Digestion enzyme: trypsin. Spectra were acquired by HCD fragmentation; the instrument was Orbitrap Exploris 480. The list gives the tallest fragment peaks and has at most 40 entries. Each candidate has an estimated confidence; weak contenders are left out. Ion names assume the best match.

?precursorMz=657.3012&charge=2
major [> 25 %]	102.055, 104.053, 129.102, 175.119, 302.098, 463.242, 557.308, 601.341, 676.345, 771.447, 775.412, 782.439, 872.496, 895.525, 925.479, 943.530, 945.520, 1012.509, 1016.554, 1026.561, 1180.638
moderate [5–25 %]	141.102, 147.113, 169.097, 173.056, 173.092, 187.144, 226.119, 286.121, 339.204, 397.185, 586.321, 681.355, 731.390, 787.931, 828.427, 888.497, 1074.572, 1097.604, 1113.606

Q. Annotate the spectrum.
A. {"175.119": "y1 +R", "681.355": "y5", "828.427": "y6 +F", "925.479": "y7 +P", "463.242": "y7++", "1012.509": "y8 +S", "173.056": "b2 +DG", "302.098": "b3 +E", "102.055": "imm(E)"}

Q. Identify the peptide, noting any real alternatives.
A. DGESPFTELYR - 99%
Probable co-eluting peptide: TKLENPVLMATIGGAQGLR, charge 3, m/z 657.03; its peaks: b5 586.321, y6 601.341, y8 771.447, b7 782.439, y9 872.496, b8 895.525, y10 943.530, b9 1026.561, y11 1074.572, b10 1097.604